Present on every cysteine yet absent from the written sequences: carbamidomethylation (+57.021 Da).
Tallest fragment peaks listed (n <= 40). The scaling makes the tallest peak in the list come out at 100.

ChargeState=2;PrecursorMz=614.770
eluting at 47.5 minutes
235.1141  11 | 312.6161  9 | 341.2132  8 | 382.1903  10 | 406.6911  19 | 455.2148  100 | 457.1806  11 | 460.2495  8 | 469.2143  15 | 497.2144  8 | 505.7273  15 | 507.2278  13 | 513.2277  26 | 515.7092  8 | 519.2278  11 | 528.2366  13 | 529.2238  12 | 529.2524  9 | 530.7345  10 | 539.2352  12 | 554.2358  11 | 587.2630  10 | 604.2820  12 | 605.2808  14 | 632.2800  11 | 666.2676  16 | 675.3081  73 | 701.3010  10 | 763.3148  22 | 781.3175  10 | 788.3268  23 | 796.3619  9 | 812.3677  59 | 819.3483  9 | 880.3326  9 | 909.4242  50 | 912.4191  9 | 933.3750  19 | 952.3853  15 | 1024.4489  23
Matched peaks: 528.2366: y4, 675.3081: y5, 812.3677: y6, 406.6911: y6^2, 909.4242: y7, 455.2148: y7^2, 1024.4489: y8, 554.2358: b5, 701.3010: b6, 788.3268: b7, 933.3750: b8-H2O, 469.2143: int. PHFS, 497.2144: int. FDPH, 632.2800: int. PHFSY, 763.3148: int. PHFSYM
Best hit: GFDPHFSYMK
Conf.: confident, 99%
Modifications: none
Share of listed intensity explained: 61%
Bond coverage: 6 of 9
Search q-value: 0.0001
Neutral mass: 1227.525 Da
Residues whose order the peaks leave open: G1-F2, Y8-K10

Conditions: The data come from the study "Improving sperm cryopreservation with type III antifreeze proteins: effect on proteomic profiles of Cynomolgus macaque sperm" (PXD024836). Experimental condition: organism: Macaca fascicularis; material: sperm. The proteins were cleaved with trypsin. Acquisition instrument: timsTOF Pro.